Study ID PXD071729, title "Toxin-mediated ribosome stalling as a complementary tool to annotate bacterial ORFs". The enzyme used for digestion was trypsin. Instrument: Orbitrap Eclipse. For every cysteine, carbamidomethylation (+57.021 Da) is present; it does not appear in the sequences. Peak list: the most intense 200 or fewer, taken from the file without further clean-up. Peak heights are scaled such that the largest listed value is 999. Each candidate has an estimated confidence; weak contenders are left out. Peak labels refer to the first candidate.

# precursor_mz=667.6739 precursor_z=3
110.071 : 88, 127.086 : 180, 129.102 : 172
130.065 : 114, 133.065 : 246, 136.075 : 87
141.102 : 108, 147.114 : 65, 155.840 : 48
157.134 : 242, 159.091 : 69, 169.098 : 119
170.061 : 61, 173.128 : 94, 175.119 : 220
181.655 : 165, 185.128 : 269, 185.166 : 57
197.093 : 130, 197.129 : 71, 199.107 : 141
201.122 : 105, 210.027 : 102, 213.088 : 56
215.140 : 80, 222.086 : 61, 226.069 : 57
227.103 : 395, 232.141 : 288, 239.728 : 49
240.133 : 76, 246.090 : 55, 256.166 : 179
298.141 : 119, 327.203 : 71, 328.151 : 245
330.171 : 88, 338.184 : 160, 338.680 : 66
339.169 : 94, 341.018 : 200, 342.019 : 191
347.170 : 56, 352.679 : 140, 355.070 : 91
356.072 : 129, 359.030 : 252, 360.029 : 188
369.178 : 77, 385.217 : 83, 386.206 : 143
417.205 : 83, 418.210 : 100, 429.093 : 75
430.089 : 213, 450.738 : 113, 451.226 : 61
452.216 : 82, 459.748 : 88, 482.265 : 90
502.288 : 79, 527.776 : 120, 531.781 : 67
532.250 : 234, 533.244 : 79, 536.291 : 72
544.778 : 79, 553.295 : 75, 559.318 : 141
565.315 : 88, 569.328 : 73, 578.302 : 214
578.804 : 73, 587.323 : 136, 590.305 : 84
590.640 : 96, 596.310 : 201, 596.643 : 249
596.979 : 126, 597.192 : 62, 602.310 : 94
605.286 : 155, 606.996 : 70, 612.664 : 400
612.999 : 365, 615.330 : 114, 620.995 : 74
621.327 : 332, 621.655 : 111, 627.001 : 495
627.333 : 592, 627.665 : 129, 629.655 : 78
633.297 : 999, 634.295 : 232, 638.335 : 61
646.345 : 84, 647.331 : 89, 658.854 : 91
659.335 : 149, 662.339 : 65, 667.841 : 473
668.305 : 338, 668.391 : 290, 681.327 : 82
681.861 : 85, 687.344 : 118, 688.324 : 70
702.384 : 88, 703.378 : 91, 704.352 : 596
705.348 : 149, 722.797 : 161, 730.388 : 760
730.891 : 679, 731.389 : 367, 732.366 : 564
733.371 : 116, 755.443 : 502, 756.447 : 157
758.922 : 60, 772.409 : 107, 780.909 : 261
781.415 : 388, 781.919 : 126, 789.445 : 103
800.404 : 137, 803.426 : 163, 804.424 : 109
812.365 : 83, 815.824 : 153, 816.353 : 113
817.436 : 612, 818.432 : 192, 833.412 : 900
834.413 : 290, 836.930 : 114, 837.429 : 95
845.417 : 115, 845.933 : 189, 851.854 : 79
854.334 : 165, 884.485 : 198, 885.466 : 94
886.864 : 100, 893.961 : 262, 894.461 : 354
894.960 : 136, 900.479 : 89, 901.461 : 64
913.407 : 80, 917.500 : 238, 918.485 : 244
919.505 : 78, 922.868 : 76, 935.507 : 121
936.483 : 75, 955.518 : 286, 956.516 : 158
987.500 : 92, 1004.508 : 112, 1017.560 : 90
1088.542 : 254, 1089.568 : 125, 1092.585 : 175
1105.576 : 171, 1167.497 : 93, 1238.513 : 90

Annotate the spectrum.
175.12 [y1 +R] | 755.44 [y7] | 884.49 [y8 +E] | 955.52 [y9 +A] | 1092.59 [y10 +H] | 646.35 [y12²⁺ +AQ] | 681.86 [y13²⁺ +A] | 730.39 [y14²⁺ +P] | 780.91 [y15²⁺ +T] | 893.96 [y17²⁺ +PE] | 596.31 [y17³⁺] | 385.22 [y3-H2O] | 386.21 [y3-NH3] | 602.31 [y11-NH3²⁺] | 197.09 [b2-H2O] | 110.07 [Imm-H] | 596.64 [y17³⁺ 13C] | 596.98 [y17³⁺ 13C2] | 730.89 [y14²⁺ 13C] | 731.39 [y14²⁺ 13C2] | 756.45 [y7 13C] | 781.42 [y15²⁺ 13C] | 781.92 [y15²⁺ 13C2] | 894.46 [y17²⁺ 13C] | 894.96 [y17²⁺ 13C2] | 956.52 [y9 13C]

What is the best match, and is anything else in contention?
- (+42.01)-TAPETPAAQHAEPAIAVER, 0.99